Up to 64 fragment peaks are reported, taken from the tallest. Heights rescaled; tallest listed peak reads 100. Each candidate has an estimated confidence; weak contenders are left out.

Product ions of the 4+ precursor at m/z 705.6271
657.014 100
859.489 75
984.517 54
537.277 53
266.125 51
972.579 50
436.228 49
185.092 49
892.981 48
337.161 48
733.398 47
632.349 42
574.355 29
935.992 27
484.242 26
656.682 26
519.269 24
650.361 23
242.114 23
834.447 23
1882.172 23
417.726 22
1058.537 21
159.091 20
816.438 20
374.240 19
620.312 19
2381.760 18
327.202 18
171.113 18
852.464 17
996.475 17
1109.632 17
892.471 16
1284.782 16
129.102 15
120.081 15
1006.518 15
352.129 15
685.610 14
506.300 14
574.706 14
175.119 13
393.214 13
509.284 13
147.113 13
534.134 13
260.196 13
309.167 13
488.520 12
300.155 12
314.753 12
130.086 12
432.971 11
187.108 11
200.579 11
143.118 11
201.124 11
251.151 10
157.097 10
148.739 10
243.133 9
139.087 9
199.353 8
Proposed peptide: AGHAVTLTTPSGIELMMHIGLDTVNLK (99%)
Mods: none | Chemical formula: C123H207N33O38S2 | Calculated mass: 2818.4721 Da | Precursor mass error: +2.5 ppm | Bonds covered: 15 of 26 | Species: Candidatus Thiodictyon
Assigned peaks: 859.49 (y8); 984.52 (y18²⁺); 537.28 (b6); 266.13 (b3); 972.58 (y9); 436.23 (b5); 185.09 (PS internal); 337.16 (b4); 733.40 (b8-H2O); 632.35 (b7-H2O); 574.36 (y5); 935.99 (y17²⁺); 484.24 (PSGIE internal); 656.68 (y18³⁺); 519.27 (b6-H2O); 650.36 (b7); 242.11 (PSG internal); 834.45 (b9-H2O); 417.73 (b9-H2O²⁺); 374.24 (y3); 327.20 (VNL internal); 171.11 (AV internal); 852.46 (b9); 1109.63 (y10); 892.47 (y16²⁺); 129.10 (y1-H2O); 509.28 (a6); 147.11 (y1); 260.20 (y2); 309.17 (a4); 300.16 (TTP internal); 130.09 (y1-NH3); 143.12 (AV-CO internal); 201.12 (VT internal); 251.15 (HI internal); 157.10 (PS-CO internal); 243.13 (IE internal)

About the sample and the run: In terms of species, the sample is from Candidatus Thiodictyon syntrophicum str. Cad16. Enzymatic digestion was performed using trypsin. The fragmentation method was HCD, and the measurements were made on Q Exactive.